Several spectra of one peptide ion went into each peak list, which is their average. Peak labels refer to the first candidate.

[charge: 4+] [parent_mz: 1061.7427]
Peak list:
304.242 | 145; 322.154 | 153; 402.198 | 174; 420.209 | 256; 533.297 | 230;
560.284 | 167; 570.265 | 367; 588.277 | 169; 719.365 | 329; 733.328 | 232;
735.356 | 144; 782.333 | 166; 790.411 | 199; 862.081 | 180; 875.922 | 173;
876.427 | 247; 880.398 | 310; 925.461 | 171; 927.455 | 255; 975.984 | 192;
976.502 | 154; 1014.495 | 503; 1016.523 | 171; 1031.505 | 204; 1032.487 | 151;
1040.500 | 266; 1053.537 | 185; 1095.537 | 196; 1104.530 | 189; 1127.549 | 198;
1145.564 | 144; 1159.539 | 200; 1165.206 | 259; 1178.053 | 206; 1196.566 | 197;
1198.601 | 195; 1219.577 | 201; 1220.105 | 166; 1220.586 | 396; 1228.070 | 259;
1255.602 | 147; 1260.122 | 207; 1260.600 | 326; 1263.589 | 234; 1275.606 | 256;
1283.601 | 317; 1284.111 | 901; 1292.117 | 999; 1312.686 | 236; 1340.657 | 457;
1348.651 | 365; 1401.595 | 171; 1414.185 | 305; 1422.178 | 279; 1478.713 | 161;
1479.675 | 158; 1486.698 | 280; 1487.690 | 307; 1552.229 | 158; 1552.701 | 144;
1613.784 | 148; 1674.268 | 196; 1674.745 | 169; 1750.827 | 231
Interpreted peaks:
402.198  b5
420.209  y4
533.297  y5
560.284  a6
570.265  b6-H2O
588.277  b6
719.365  y6
733.328  b7-H2O
790.411  y7
875.922  y16++
876.427  y16++ iso1
880.398  b8-H2O
925.461  y17++
927.455  y8
975.984  y18++
1014.495  y9
1031.505  y19-NH3++
1095.537  y20-NH3++
1127.549  y10
1165.206  y32+++
1198.601  y11
1219.577  y33+++
1228.070  y22++
1260.122  y24-CH4SO++
1263.589  y23++
1275.606  b35+++
1283.601  y24-NH3++
1284.111  y24-NH3++ iso1
1292.117  y24++
1348.651  y25++
1401.595  b13
1422.178  y26++
1486.698  y27++
1552.229  y28++
1613.784  y15
1750.827  y16
Sequence: GVSGTWYFGAN(+0.98)MEFIGATM(+15.99)QQTVHAEQSAISHAWLSGEK
Probability: 0.55
Alternatives: GVSGTWYFGAN(+0.98)M(+15.99)EFIGATMQQTVHAEQSAISHAWLSGEK (confidence 0.40)
The site of the modification is ambiguous.
Taxon: Escherichia coli

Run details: The sample comes from Escherichia coli. Note that fragmentation was by HCD.